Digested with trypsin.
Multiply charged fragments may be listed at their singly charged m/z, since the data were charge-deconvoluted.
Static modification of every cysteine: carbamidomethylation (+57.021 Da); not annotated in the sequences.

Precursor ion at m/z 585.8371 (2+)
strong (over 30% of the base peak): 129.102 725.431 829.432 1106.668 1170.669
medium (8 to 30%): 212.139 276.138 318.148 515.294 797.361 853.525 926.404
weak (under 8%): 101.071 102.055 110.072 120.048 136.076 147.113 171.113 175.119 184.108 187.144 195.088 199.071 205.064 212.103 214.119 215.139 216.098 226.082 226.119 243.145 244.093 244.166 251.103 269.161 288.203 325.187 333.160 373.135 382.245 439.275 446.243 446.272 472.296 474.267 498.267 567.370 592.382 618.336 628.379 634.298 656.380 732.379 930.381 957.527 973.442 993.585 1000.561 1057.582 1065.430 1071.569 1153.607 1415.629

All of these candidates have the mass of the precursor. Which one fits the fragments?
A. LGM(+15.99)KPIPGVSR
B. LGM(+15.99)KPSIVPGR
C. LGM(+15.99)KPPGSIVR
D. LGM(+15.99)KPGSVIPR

Answer: A
Compare the matched b and y ions: 11 for A, 9 for B, 9 for C and 9 for D.

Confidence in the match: 99%
Identified fragments: 175.119 [y1], 515.294 [y5], 628.379 [y6], 725.431 [y7], 853.525 [y8], 1000.561 [y9], 1057.582 [y10], 171.113 [b2], 318.148 [b3], 446.243 [b4], 656.380 [b6], 498.267 [y5-NH3], 993.585 [y10-CH4SO], 382.245 [b4-CH4SO], 592.382 [b6-CH4SO], 1170.669 [parent], 333.160 [int(GM(+15.99)K)]